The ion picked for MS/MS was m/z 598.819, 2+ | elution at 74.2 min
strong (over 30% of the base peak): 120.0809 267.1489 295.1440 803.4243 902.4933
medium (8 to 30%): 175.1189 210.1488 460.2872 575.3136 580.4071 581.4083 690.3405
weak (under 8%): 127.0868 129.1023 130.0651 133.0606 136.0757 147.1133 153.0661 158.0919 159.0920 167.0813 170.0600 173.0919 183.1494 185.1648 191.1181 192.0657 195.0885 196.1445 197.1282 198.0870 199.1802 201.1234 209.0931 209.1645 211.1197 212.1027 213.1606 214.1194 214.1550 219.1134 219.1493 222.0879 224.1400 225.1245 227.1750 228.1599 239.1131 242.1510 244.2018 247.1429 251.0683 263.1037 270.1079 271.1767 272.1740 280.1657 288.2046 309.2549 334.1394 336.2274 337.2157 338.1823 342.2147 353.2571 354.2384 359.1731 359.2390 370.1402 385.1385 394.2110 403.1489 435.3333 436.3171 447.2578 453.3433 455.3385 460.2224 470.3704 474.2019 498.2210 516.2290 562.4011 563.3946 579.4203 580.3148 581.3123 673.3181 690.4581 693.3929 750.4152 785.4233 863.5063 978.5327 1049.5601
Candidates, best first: {"FFVLDDTALR": 0.99}
Chemical formula: C56H85N13O16 | Matched intensity: 66% | Bonds covered: 9 of 9 | Source protein: Catalase (PTSG_08456, F2UJR4) | Neutral mass: 1195.623 Da | Residues whose order the peaks leave open: none
What each peak is: imm F (120.0809) | y1-NH3 (158.0919) | TA internal (173.0919) | y1 (175.1189) | VL-CO internal (185.1648) | VL internal (213.1606) | FV-CO internal (219.1493) | FV internal (247.1429) | a2 (267.1489) | y2-NH3 (271.1767) | y2 (288.2046) | b2 (295.1440) | y3-NH3 (342.2147) | y3 (359.2390) | b3 (394.2110) | y4 (460.2872) | y5 (575.3136) | y6-NH3 (673.3181) | y6 (690.3405) | y7 (803.4243) | y8 (902.4933) | y9 (1049.5601)

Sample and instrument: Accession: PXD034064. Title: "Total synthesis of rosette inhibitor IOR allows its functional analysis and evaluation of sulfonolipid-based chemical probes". Photoaffinity probe (7.5 µM) labelling with UV crosslinking, then click chemistry to biotin-TAMRA. Streptavidin enrichment with on-bead trypsin/Lys-C digestion, or in-gel digestion. Nano-LC on a 50 cm C18 column, DDA on Q Exactive Plus/HF. Digestion protease: trypsin.